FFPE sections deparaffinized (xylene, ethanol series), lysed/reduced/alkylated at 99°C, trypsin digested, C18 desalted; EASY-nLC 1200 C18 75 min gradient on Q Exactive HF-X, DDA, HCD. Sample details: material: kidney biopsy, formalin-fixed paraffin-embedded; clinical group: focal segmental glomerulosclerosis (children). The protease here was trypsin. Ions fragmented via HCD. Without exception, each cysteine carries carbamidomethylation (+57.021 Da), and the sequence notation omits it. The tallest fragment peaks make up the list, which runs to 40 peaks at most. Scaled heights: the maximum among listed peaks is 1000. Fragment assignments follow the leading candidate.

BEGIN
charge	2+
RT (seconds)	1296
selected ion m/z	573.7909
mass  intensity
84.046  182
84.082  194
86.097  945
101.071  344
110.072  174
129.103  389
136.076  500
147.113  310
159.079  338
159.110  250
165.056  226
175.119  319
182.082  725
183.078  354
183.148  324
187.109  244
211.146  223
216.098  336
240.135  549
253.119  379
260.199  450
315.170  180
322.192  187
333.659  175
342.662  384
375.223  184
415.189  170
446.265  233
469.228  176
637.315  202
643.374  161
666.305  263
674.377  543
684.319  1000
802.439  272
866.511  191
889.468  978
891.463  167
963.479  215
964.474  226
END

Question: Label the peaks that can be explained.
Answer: y1 (182.082), y2 (253.119), b3 (322.192), b4 (469.228), b6 (684.319), b6^2 (342.662), b6-H2O (666.305), b6-H2O^2 (333.659), Q-NH3 immonium (84.046), L/I immonium (86.097), Q immonium (101.071), H immonium (110.072), Y immonium (136.076)

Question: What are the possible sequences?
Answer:
#1 AHLM(ox)SQPLAY: 0.99

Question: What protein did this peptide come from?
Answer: Betaine--homocysteine S-methyltransferase 1 (BHMT, Q93088), residues 242 to 251.

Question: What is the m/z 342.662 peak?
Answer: The signal at m/z 342.662 is annotated b6^2: the first 6 residues (AHLMSQ), charge 2+.

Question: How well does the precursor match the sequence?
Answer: That is an error of +11.6 ppm, since the calculated m/z is 573.7842.

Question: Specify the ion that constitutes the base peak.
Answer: The signal at m/z 684.319 is annotated b6: the first 6 residues (AHLMSQ), charge 1+.